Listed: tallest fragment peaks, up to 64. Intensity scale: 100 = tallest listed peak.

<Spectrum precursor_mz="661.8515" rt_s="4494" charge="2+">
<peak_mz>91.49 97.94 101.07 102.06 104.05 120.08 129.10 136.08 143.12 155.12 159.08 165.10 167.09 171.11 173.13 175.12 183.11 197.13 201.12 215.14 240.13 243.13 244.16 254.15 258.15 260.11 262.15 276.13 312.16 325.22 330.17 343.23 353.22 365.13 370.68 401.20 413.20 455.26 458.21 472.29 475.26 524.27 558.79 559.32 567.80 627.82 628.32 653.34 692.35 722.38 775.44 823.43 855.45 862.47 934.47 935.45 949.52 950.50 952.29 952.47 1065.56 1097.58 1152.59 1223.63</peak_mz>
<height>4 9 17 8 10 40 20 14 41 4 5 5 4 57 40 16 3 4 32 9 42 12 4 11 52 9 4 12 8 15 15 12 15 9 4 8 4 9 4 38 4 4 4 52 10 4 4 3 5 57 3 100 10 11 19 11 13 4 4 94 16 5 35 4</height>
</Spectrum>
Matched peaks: 175.12: y1 +R, 262.15: y2 +S, 472.29: y4 +PI, 559.32: y5 +S, 722.38: y6 +Y, 823.43: y7 +T, 952.47: y8 +E, 1065.56: y9 +L, 1152.59: y10 +S, 1223.63: y11 +A, 171.11: b2 +VA, 258.15: b3 +S, 455.26: y4-NH3, 934.47: y8-H2O, 935.45: y8-NH3, 524.27: y9-H2O++, 567.80: y10-H2O++, 240.13: b3-H2O, 353.22: b4-H2O, 143.12: a2, 653.34: prec-NH3++, 159.08: internal AS, 173.13: internal SL-CO, 183.11: internal SL-H2O, 201.12: internal SL, 215.14: internal LE-CO, 243.13: internal LE, 312.16: internal SLE-H2O, 330.17: internal SLE, 401.20: internal ASLE, 102.06: immonium E, 136.08: immonium Y
Interpretation: VASLETYSPISR (almost certain, 99%)
Modifications: none | Elemental formula: C58H95N15O20 | Calculated mass: 1321.6878 Da | Bonds covered: 10 of 11 | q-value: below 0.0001 | Protein: Uncharacterized protein (NEMVEDRAFT_v1g243534, A7S8C3) | Location: 63-74

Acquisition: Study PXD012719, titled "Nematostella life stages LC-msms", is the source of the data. This one is from Nematostella vectensis. Cleaved with trypsin. Acquisition: HCD on Q Exactive.